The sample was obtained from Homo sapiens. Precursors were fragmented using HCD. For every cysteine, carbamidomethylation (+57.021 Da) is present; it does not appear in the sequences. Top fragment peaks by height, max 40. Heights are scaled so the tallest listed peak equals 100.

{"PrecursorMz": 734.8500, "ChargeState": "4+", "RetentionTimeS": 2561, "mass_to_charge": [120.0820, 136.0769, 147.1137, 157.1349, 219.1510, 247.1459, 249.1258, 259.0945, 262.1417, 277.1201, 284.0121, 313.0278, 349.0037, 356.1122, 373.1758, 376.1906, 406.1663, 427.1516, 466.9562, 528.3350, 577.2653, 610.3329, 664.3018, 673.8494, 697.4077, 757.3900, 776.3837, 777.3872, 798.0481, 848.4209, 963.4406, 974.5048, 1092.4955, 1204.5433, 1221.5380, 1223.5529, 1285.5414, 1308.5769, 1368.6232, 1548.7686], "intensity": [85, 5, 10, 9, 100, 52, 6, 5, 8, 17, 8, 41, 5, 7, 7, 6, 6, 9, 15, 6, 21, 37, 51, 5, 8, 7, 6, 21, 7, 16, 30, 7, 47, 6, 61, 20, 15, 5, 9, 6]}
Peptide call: NSVSAMKLSPYYKVFEEDALSWEDK
Chance of being right: 90%
Runners-up: none
Modifications: none
Formula: C133H198N30O43S
Mass error: -8.2 ppm
Matched intensity: 70%
Backbone bonds with an ion: 9 of 24
Protein's organism: Homo sapiens
Observed mass: 2935.371 Da
Residues whose order the peaks leave open: N1-F15, W22-E23
Peak annotations:
* 120.0820 = imm. F
* 136.0769 = imm. Y
* 147.1137 = y1
* 219.1510 = internal VF-CO
* 247.1459 = internal VF
* 249.1258 = internal FE-CO
* 259.0945 = internal EE
* 262.1417 = y2
* 277.1201 = internal FE
* 373.1758 = y3-H2O
* 376.1906 = internal VFE
* 406.1663 = internal FEE
* 577.2653 = y4
* 664.3018 = y5
* 777.3872 = y6
* 848.4209 = y7
* 963.4406 = y8
* 1092.4955 = y9
* 1221.5380 = y10